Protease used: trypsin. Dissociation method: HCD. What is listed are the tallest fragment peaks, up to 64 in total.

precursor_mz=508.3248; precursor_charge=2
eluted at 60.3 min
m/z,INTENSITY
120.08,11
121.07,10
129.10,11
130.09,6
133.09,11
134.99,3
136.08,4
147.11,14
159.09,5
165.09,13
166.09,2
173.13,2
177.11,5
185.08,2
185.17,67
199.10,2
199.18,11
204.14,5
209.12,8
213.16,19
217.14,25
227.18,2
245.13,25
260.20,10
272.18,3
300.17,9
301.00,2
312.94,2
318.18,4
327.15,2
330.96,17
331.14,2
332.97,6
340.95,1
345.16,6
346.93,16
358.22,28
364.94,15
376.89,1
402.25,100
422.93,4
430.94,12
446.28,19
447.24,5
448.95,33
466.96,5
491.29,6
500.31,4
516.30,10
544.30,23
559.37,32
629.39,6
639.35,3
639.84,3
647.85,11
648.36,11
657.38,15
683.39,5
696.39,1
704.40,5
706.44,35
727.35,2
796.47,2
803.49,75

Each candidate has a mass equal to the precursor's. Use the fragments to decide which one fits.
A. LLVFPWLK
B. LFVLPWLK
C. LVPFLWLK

Choice C, LVPFLWLK.

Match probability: 99%
Fragment assignments: 120.08: imm. F; 129.10: y1-18; 130.09: y1-17; 147.11: y1; 159.09: imm. W; 185.17: a2; 213.16: b2; 217.14: int. PF-28; 245.13: int. PF; 260.20: y2; 272.18: int. LW-28; 300.17: int. LW; 358.22: int. PFL; 402.25: y6^2; 446.28: y3; 447.24: int. FLW; 544.30: int. PFLW; 559.37: y4; 657.38: int. PFLWL; 706.44: y5; 803.49: y6